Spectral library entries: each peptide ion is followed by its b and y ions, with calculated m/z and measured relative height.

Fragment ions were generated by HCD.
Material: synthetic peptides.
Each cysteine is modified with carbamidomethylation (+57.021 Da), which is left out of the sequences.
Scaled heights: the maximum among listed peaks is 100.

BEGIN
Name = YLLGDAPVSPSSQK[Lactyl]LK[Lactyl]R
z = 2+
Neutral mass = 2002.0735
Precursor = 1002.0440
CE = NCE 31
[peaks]
MZ=1370.7638; intensity=100; assignment=y11
MZ=175.1190; intensity=94; assignment=y1
MZ=1087.6106; intensity=74; assignment=y8
MZ=1174.6426; intensity=73; assignment=y9
MZ=277.1547; intensity=49; assignment=b2
MZ=685.8856; intensity=48; assignment=y11 2+
MZ=1013.5302; intensity=26; assignment=b10
MZ=562.2871; intensity=26; assignment=b5
MZ=1273.7111; intensity=15; assignment=y10
MZ=1441.8009; intensity=14; assignment=y12
MZ=633.3243; intensity=11; assignment=b6
MZ=375.2350; intensity=8; assignment=y2
MZ=1613.8494; intensity=8; assignment=y14
MZ=990.5579; intensity=7; assignment=y7
MZ=721.4041; intensity=7; assignment=y12 2+
MZ=390.2387; intensity=6; assignment=b3
MZ=488.3191; intensity=6; assignment=y3
MZ=916.4775; intensity=6; assignment=b9
MZ=688.4352; intensity=6; assignment=y4
MZ=1556.8279; intensity=4; assignment=y13
MZ=587.8250; intensity=3; assignment=y9 2+
MZ=863.9703; intensity=3; assignment=y15 2+
MZ=816.4938; intensity=3; assignment=y5
MZ=903.5258; intensity=3; assignment=y6
MZ=1100.5623; intensity=2; assignment=b11
MZ=730.3770; intensity=2; assignment=b7
MZ=1315.6528; intensity=1; assignment=b13
MZ=447.2602; intensity=1; assignment=b4
MZ=1726.9333; intensity=1; assignment=y15
MZ=829.4454; intensity=1; assignment=b8
MZ=1515.7689; intensity=1; assignment=b14
MZ=920.5124; intensity=1; assignment=y16 2+
END

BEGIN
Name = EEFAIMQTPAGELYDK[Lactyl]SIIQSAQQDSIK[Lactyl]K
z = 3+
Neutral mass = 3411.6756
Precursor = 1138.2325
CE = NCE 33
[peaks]
MZ=1076.5582; intensity=100; assignment=y9
MZ=347.2289; intensity=82; assignment=y2
MZ=1317.7009; intensity=69; assignment=y11
MZ=477.1980; intensity=58; assignment=b4
MZ=989.5262; intensity=44; assignment=y8
MZ=1204.6168; intensity=42; assignment=y10
MZ=547.3450; intensity=36; assignment=y4
MZ=662.3719; intensity=34; assignment=y5
MZ=259.0925; intensity=33; assignment=b2
MZ=590.2820; intensity=33; assignment=b5
MZ=147.1128; intensity=30; assignment=y1
MZ=406.1609; intensity=28; assignment=b3
MZ=1517.8170; intensity=22; assignment=y13
MZ=790.4305; intensity=21; assignment=y6
MZ=950.4288; intensity=20; assignment=b8
MZ=918.4891; intensity=20; assignment=y7
MZ=721.3225; intensity=19; assignment=b6
MZ=1346.6874; intensity=16; assignment=y23 2+
MZ=1430.7849; intensity=13; assignment=y12
MZ=1232.1343; intensity=10; assignment=y21 2+
END

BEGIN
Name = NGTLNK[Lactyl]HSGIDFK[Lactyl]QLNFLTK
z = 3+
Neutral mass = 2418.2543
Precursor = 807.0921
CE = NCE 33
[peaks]
MZ=147.1128; intensity=100; assignment=y1
MZ=735.4399; intensity=72; assignment=y6
MZ=960.5149; intensity=62; assignment=y15 2+
MZ=248.1605; intensity=56; assignment=y2
MZ=863.4985; intensity=55; assignment=y7
MZ=622.3559; intensity=50; assignment=y5
MZ=361.2445; intensity=31; assignment=y3
MZ=508.3130; intensity=24; assignment=y4
MZ=386.2034; intensity=23; assignment=b4
MZ=1063.6146; intensity=23; assignment=y8
MZ=172.0717; intensity=14; assignment=b2
MZ=532.3110; intensity=11; assignment=y8 2+
END

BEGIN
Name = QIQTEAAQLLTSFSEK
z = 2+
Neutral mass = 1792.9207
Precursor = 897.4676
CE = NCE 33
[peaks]
MZ=1194.6365; intensity=100; assignment=y11
MZ=1123.5994; intensity=76; assignment=y10
MZ=698.3356; intensity=74; assignment=y6
MZ=924.5037; intensity=62; assignment=y8
MZ=811.4196; intensity=59; assignment=y7
MZ=597.2878; intensity=52; assignment=y5
MZ=1052.5623; intensity=47; assignment=y9
MZ=363.1874; intensity=36; assignment=y3
MZ=1323.6791; intensity=26; assignment=y12
MZ=510.2558; intensity=23; assignment=y4
MZ=1424.7268; intensity=19; assignment=y13
MZ=147.1128; intensity=14; assignment=y1
MZ=276.1554; intensity=9; assignment=y2
MZ=242.1499; intensity=6; assignment=b2
MZ=742.3730; intensity=2; assignment=b7
END